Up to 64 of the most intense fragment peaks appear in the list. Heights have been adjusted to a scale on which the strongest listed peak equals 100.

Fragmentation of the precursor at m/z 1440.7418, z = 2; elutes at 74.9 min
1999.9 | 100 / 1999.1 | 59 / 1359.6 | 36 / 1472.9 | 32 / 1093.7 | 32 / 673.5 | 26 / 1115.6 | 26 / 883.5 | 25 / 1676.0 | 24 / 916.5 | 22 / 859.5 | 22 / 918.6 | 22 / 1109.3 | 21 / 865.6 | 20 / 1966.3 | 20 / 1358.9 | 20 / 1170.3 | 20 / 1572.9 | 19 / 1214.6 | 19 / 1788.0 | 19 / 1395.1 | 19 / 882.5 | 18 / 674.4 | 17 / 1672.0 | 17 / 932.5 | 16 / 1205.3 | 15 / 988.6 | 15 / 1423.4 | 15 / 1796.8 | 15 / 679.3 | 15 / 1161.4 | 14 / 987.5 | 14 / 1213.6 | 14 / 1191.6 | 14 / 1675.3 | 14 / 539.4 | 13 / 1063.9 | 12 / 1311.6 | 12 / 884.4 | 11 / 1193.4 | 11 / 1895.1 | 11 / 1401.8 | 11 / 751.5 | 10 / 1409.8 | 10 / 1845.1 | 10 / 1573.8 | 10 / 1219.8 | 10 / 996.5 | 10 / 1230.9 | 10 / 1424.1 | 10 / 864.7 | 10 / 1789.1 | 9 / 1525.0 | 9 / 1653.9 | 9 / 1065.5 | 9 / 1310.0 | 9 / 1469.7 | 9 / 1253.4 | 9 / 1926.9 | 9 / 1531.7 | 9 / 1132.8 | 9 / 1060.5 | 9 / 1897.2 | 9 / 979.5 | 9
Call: LMIVSPLQPDLTTLNEQAGWSTGVPGR (90%)
Monoisotopic mass: 2879.4851 Da | Error: -5.6 ppm | Share of listed intensity explained: 24% | Bond coverage: 9 of 26 | Neutral mass: 2879.469 Da | Stretches of unproven order: L1-Q8, P9-T12, N15-E16, S21-R27
Peak identities: y7 673.5, y8 859.5, y9 916.5, y10 987.5, y11 1115.6, y13 1358.9, y15 1572.9, y19 1999.1, b8 882.5, b13 1409.8, b8-NH3 865.6, y15+i 1573.8

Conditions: The sample was taken from Cutibacterium granulosum DSM 20700. The digestion used trypsin. The instrument was Orbitrap Fusion Lumos, and the fragmentation method was CID. Fragment tolerance: 0.5 m/z.